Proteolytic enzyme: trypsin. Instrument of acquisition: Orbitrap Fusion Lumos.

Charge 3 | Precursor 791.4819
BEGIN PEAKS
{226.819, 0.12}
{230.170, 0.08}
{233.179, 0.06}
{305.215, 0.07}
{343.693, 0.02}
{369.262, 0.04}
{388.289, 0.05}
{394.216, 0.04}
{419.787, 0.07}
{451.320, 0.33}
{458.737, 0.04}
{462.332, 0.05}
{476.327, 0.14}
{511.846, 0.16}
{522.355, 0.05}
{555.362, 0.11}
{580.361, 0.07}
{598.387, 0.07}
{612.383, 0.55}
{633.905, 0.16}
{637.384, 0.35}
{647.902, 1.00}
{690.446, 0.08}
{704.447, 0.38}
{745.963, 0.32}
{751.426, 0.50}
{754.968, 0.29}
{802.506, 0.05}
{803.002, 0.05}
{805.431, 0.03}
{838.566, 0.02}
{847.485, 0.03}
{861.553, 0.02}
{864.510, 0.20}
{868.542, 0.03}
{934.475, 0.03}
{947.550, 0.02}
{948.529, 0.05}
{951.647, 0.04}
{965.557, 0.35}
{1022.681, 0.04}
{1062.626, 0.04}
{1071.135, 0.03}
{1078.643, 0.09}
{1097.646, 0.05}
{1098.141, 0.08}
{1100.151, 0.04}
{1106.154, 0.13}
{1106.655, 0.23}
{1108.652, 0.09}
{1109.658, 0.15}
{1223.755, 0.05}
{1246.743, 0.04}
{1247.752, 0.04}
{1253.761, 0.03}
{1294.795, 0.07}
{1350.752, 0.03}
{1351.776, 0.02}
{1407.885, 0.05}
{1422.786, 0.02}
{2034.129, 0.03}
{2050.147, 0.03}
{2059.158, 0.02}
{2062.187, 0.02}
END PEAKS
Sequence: (+304.21)-K(+304.21)TIASNAITINGEK(+304.21)
Assignment confidence: very high, 99%
Elemental formula: C86[13C]21H185N21[15N]6O31; Monoisotopic mass: 2371.4256 Da; Explained intensity: 73%; Residues whose order the peaks leave open: none
Fragment assignments: [(647.902, "b7++"), (612.383, "b6++"), (751.426, "y4+"), (704.447, "b8++"), (965.557, "y6+"), (637.384, "y3+"), (451.320, "y1+"), (745.963, "b9-H2O++"), (754.968, "b9++"), (864.510, "y5+"), (511.846, "b4++"), (476.327, "b3++"), (555.362, "b5++"), (1078.643, "y7+"), (305.215, "tag ion"), (580.361, "y2+"), (1294.795, "b7+"), (419.787, "b2++"), (1407.885, "b8+"), (803.002, "b10-NH3++"), (802.506, "b10-H2O++"), (1223.755, "b6+"), (948.529, "y6-NH3+"), (369.262, "b1++"), (1022.681, "b4+"), (951.647, "b3+"), (1350.752, "y10+"), (847.485, "y5-NH3+"), (838.566, "b2+"), (947.550, "y6-H2O+")]